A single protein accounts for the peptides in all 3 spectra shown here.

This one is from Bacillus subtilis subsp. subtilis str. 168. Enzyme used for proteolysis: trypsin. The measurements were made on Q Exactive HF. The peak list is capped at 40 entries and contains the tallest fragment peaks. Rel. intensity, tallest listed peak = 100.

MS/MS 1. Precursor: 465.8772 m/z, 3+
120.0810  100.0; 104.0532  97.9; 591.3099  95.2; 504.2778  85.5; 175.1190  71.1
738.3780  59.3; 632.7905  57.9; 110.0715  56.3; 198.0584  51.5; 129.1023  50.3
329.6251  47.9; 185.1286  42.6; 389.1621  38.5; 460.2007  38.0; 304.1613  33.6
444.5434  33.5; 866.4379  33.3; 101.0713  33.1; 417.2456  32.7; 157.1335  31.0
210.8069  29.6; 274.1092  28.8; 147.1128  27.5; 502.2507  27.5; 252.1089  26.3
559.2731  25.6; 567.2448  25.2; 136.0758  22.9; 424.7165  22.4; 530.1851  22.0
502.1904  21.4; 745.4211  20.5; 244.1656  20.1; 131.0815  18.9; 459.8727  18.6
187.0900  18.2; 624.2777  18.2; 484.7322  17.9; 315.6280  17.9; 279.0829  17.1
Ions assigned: 175.12 [y1], 304.16 [y2], 417.25 [y3], 504.28 [y4], 591.31 [y5], 738.38 [y6], 866.44 [y7], 502.25 [y8^2+], 559.27 [y9^2+], 632.79 [y10^2+], 279.08 [b2], 530.19 [b4], 329.63 [b5^2+], 424.72 [y7-H2O^2+], 624.28 [y10-NH3^2+], 502.19 [a4], 444.54 [prec-CH4SO^3+], 459.87 [prec-H2O^3+], 460.20 [prec-NH3^3+], 252.11 [NH internal], 101.07 [immonium Q], 104.05 [immonium M], 110.07 [immonium H], 120.08 [immonium F]
Potential peptides:
1. MM[+15.9949]NHQFSSLER - 85%
2. M[+15.9949]MNHQFSSLER - 10%
The fragments leave the site open.

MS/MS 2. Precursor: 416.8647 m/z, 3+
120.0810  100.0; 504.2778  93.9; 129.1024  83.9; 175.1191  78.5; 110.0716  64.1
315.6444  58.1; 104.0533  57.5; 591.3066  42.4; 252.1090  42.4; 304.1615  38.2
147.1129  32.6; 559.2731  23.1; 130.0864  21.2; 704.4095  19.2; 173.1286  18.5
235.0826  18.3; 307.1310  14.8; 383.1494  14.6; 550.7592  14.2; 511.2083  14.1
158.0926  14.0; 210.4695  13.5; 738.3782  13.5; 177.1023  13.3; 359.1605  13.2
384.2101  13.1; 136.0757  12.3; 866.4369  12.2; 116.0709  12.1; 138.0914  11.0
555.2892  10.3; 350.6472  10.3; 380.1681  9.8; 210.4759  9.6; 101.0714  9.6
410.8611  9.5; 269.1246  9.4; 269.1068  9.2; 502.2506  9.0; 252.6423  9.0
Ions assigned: 175.12 [y1], 304.16 [y2], 504.28 [y4], 252.64 [y4^2+], 591.31 [y5], 738.38 [y6], 866.44 [y7], 502.25 [y8^2+], 559.27 [y9^2+], 383.15 [b3], 511.21 [b4], 158.09 [y1-NH3], 550.76 [y9-NH3^2+], 410.86 [prec-H2O^3+], 252.11 [NH internal], 380.17 [NHQ internal], 101.07 [immonium Q], 104.05 [immonium M], 110.07 [immonium H], 120.08 [immonium F]
Potential peptides:
1. MNHQFSSLER - 99%

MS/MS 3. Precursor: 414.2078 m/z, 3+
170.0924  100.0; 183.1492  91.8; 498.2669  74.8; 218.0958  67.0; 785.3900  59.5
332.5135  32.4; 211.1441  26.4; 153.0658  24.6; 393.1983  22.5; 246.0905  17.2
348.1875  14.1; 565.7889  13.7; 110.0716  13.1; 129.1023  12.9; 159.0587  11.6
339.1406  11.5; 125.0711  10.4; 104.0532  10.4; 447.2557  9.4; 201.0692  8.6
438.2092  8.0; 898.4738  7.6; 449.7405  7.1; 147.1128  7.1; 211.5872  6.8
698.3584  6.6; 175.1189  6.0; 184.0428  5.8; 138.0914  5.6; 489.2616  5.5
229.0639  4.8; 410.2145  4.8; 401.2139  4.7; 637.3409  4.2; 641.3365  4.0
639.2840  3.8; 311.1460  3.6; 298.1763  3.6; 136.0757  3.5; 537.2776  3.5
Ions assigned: 147.11 [y1], 348.19 [y4], 447.26 [y5], 641.34 [y7], 698.36 [y8], 785.39 [y9], 393.20 [y9^2+], 898.47 [y10], 449.74 [y10^2+], 498.27 [y11^2+], 332.51 [y11^3+], 246.09 [b2], 129.10 [y1-H2O], 489.26 [y11-H2O^2+], 229.06 [b2-NH3], 218.10 [a2], 183.15 [PI-CO internal], 211.14 [PI internal], 298.18 [PIS internal], 339.14 [SGGH internal], 104.05 [immonium M], 110.07 [immonium H]
Potential peptides:
1. NMPISGGHVGGSK - 99%

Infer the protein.
Aerobic glycerol-3-phosphate dehydrogenase (glpD, P18158).

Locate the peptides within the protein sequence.
MMNHQFSSLER (1-11), MNHQFSSLER (2-11), NMPISGGHVGGSK (410-422).

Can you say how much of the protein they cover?
Residue count: 24 covered of 555 total (4%).